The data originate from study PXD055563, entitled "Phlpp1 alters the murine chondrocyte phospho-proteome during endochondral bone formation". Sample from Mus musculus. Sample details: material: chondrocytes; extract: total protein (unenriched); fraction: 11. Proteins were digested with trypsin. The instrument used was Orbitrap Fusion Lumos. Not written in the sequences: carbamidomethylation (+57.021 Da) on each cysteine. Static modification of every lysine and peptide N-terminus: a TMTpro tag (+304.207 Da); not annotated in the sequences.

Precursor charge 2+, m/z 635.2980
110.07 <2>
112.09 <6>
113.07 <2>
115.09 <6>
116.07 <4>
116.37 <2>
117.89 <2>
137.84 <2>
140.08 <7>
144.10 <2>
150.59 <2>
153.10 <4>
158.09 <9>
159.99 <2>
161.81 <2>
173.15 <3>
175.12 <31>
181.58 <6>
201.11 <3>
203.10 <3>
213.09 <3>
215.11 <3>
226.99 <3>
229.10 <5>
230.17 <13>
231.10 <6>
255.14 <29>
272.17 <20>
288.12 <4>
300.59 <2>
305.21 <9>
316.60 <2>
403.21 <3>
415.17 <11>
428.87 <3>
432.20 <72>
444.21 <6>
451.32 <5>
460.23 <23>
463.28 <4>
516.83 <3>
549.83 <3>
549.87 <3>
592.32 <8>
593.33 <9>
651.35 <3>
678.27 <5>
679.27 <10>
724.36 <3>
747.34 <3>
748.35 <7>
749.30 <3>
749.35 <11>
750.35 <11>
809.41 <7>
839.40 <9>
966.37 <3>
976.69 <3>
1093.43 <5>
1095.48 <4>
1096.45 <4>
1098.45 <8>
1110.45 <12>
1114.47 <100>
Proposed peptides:
  GTEMDCPR (0.90)
Modified residues: only the fixed ones
Elemental formula: C44[13C]7H85N13[15N]2O18S2
Precursor mass error: +0.0 ppm
Intensity explained: 37%
Protein match: Receptor-interacting serine/threonine-protein kinase 3 (Ripk3, Q9QZL0)
Location: 329-336
Taxon: Mus musculus
Stretches of unproven order: G1-T2, M4-D5
Identified fragments:
110.07 <2> ?
112.09 <6> R-NH3 immonium
113.07 <2> ?
115.09 <6> ?
116.07 <4> ?
116.37 <2> ?
117.89 <2> ?
137.84 <2> ?
140.08 <7> ?
144.10 <2> ?
150.59 <2> ?
153.10 <4> ?
158.09 <9> y1-NH3
159.99 <2> ?
161.81 <2> ?
173.15 <3> ?
175.12 <31> y1
181.58 <6> ?
201.11 <3> ?
203.10 <3> ?
213.09 <3> ?
215.11 <3> ?
226.99 <3> ?
229.10 <5> ?
230.17 <13> ?
231.10 <6> ?
255.14 <29> y2-NH3
272.17 <20> y2
288.12 <4> ?
300.59 <2> ?
305.21 <9> whole tag
316.60 <2> ?
403.21 <3> ?
415.17 <11> y3-NH3
428.87 <3> ?
432.20 <72> y3
444.21 <6> ?
451.32 <5> ?
460.23 <23> ?
463.28 <4> b2
516.83 <3> ?
549.83 <3> ?
549.87 <3> ?
592.32 <8> b3
593.33 <9> ?
651.35 <3> ?
678.27 <5> y5
679.27 <10> ?
724.36 <3> ?
747.34 <3> ?
748.35 <7> ?
749.30 <3> ?
749.35 <11> ?
750.35 <11> ?
809.41 <7> ?
839.40 <9> ?
966.37 <3> ?
976.69 <3> ?
1093.43 <5> ?
1095.48 <4> b7
1096.45 <4> ?
1098.45 <8> ?
1110.45 <12> ?
1114.47 <100> ?